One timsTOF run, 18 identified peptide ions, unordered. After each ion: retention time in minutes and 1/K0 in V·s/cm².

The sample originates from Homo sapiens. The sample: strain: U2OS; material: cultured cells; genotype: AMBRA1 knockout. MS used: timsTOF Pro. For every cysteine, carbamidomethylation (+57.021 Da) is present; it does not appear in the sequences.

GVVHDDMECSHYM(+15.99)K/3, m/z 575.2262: 6.7 min, 1/K0 0.863
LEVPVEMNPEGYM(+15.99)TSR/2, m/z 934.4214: 21.6 min, 1/K0 1.124
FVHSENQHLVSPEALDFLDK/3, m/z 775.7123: 23.6 min, 1/K0 0.940
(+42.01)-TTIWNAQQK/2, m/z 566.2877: 17.4 min, 1/K0 0.888
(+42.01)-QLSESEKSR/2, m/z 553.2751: 14.0 min, 1/K0 0.875
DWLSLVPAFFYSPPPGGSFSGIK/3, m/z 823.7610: 35.3 min, 1/K0 0.981
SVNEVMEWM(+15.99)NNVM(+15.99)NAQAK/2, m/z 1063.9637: 19.9 min, 1/K0 1.203
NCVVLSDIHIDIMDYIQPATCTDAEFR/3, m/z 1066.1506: 35.3 min, 1/K0 1.077
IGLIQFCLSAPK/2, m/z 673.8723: 27.4 min, 1/K0 1.007
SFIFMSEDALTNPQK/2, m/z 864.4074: 25.5 min, 1/K0 1.110
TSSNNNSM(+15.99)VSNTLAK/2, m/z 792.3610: 5.8 min, 1/K0 1.040
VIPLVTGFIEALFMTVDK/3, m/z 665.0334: 47.1 min, 1/K0 0.966
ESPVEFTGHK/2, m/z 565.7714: 8.2 min, 1/K0 0.885
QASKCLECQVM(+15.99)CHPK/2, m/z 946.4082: 13.2 min, 1/K0 1.122
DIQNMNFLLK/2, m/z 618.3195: 24.8 min, 1/K0 0.935
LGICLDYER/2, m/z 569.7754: 9.8 min, 1/K0 0.911
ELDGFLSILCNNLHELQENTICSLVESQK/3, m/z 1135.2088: 44.2 min, 1/K0 1.134
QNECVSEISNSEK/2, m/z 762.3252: 7.8 min, 1/K0 1.018